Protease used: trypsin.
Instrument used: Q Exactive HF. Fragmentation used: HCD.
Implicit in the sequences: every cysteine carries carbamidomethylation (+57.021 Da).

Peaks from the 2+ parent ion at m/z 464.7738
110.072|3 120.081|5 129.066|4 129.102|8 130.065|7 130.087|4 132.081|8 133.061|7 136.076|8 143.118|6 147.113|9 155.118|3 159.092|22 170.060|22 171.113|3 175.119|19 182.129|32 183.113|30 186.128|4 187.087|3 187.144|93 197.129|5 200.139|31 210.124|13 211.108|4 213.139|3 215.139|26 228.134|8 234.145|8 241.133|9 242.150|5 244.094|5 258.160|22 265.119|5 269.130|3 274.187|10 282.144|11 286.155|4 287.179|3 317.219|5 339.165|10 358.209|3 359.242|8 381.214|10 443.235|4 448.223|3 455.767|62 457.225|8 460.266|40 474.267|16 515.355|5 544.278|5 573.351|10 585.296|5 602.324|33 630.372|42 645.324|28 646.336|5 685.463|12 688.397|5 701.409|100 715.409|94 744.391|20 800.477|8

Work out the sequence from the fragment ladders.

A neutral mass of 927.533 Da follows from the precursor at m/z 464.7738 with charge 2+.

With water plus a proton (19.018) as the starting point, the y ladder from the C-terminus reads:
y1 175.119: +156.101 = R
y2 274.187: +99.068 = V
y3 460.266: +186.079 = W
y4 573.351: +113.085 = L/I
y5 630.372: +57.021 = G
y6 701.409: +71.037 = A
y7 800.477: +99.068 = V
The gap from the last y ion to the whole peptide (MH+) is 128.06, which corresponds to Q

Match: QVAGLWVR, calculated mass 927.529 Da. The ladders do not distinguish L from I.

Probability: 0.99
Labelled peaks: 159.09 is Imm-W | 175.12 is y1 | 200.14 is a2 | 210.12 is b2-H2O | 211.11 is b2-NH3 | 228.13 is b2 | 242.15 is AGL internal | 274.19 is y2 | 282.14 is b3-NH3 | 287.18 is y4++ | 339.17 is b4-NH3 | 455.77 is prec-H2O++ | 460.27 is y3 | 573.35 is y4 | 630.37 is y5 | 701.41 is y6 | 800.48 is y7